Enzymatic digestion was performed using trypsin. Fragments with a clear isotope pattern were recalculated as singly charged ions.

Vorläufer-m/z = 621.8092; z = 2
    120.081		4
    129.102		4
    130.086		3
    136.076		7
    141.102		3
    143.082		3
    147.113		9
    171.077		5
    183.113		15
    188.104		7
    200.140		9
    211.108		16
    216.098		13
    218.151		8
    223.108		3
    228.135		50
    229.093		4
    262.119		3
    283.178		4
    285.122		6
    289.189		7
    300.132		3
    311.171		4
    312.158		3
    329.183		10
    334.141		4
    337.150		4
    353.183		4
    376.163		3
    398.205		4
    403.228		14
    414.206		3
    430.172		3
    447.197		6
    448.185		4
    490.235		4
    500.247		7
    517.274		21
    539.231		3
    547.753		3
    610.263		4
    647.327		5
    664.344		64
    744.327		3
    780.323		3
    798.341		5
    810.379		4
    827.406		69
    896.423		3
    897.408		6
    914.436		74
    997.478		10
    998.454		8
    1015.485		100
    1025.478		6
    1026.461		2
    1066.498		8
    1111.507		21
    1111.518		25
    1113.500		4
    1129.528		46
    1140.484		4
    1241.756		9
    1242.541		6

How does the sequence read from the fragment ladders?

The precursor at m/z 621.8092 with charge 2+ has a neutral mass of 1241.604 Da.

Start at 19.018 (water plus a proton) and follow the y series from the C-terminus:
y1 147.113: +128.095 = K
y2 218.151: +71.038 = A
y3 289.189: +71.038 = A
y4 403.228: +114.039 = N
y5 517.274: +114.046 = N
y6 664.344: +147.070 = F
y7 827.406: +163.062 = Y
y8 914.436: +87.030 = S
y9 1015.485: +101.049 = T
y10 1129.528: +114.043 = N
Spacing between the final y ion and MH+: 113.08 = L/I

b ladder, read from the N-terminal end, beginning with a proton (1.007):
b2 228.135: +227.128 = maybe A + R, or L/I + N, or Q + V; order not shown
b3 329.183: +101.048 = T
b? 1025.478: +696.295 = an unassigned stretch
MH+ - H2O - last b ion: 199.12 = maybe A + K; order not shown

The matched peptide is INTSYFNNAAK, calculated mass 1241.604 Da. Note that the steps do not separate L from I.

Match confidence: 99%
Matched peaks: [(120.081, "F immonium"), (129.102, "y1-H2O"), (130.086, "y1-NH3"), (136.076, "Y immonium"), (143.082, "internal AA"), (147.113, "y1"), (188.104, "internal NT-CO"), (200.140, "a2"), (211.108, "b2-NH3"), (216.098, "internal NT"), (218.151, "y2"), (228.135, "b2"), (229.093, "internal NN"), (262.119, "internal FN"), (289.189, "y3"), (300.132, "internal NNA"), (311.171, "b3-H2O"), (312.158, "b3-NH3"), (329.183, "b3"), (376.163, "internal FNN"), (398.205, "b4-H2O"), (403.228, "y4"), (414.206, "y7++"), (447.197, "internal FNNA"), (500.247, "y5-NH3"), (517.274, "y5"), (664.344, "y6"), (810.379, "y7-NH3"), (827.406, "y7"), (896.423, "y8-H2O"), (897.408, "y8-NH3"), (914.436, "y8"), (997.478, "y9-H2O"), (998.454, "y9-NH3"), (1015.485, "y9"), (1025.478, "b9"), (1111.518, "y10-H2O"), (1129.528, "y10")]